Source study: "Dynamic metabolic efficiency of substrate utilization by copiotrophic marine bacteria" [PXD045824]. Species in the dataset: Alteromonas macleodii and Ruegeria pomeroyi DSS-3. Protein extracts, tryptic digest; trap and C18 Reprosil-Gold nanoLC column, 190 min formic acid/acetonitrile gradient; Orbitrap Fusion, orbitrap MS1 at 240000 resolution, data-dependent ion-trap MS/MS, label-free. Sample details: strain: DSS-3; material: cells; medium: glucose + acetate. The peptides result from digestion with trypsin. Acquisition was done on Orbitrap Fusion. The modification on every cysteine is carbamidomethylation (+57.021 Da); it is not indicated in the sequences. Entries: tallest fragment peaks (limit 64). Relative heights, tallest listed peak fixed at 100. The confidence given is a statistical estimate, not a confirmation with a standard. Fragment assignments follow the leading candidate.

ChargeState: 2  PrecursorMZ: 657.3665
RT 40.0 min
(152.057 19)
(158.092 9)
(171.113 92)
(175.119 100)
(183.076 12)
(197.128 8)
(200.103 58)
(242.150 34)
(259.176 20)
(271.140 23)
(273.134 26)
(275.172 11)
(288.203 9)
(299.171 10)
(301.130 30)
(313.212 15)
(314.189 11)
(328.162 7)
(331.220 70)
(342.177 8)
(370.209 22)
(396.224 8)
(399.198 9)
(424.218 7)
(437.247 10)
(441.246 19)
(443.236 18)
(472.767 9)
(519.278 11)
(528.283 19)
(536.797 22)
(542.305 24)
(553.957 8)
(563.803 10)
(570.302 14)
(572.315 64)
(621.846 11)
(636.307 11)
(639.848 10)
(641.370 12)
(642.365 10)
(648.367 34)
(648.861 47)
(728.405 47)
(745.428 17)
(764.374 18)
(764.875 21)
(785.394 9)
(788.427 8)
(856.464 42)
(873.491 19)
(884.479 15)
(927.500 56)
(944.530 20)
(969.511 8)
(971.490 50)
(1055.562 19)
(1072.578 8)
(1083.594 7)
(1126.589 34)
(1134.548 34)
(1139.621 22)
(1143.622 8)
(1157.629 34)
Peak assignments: 175.119 y1 +R | 331.220 y2 +R | 745.428 y6 | 873.491 y7 +Q | 437.247 y7++ | 944.530 y8 +A | 472.767 y8++ | 1072.578 y9 +Q | 536.797 y9++ | 1143.622 y10 +A | 572.315 y10++ | 621.846 y11++ +V | 171.113 b2 +AV | 242.150 b3 +A | 370.209 b4 +Q | 441.246 b5 +A | 1139.621 b11 | 158.092 y1-NH3 | 313.212 y2-H2O | 443.236 y3-NH3 | 542.305 y4-NH3 | 641.370 y5-NH3 | 728.405 y6-NH3 | 856.464 y7-NH3 | 927.500 y8-NH3 | 1055.562 y9-NH3 | 528.283 y9-NH3++ | 1126.589 y10-NH3 | 563.803 y10-NH3++ | 424.218 b5-NH3 | 648.367 p-H2O++ | 648.861 p-NH3++ | 200.103 AQ internal | 271.140 AQA internal | 299.171 VAQ internal | 328.162 QAQ internal | 399.198 AQAQ internal
Peptide: AVAQAQSVVERR
Confidence: secure
Mods: none
Calculated monoisotopic mass: 1312.7211 Da
Error: -2.1 ppm
Matched intensity: 71%
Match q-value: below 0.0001
Protein match: Beta sliding clamp (dnaN, Q5LWV3)
Organism: Ruegeria pomeroyi
Precursor neutral mass: 1312.718 Da
Order not fixed by the main ion series: S7-E10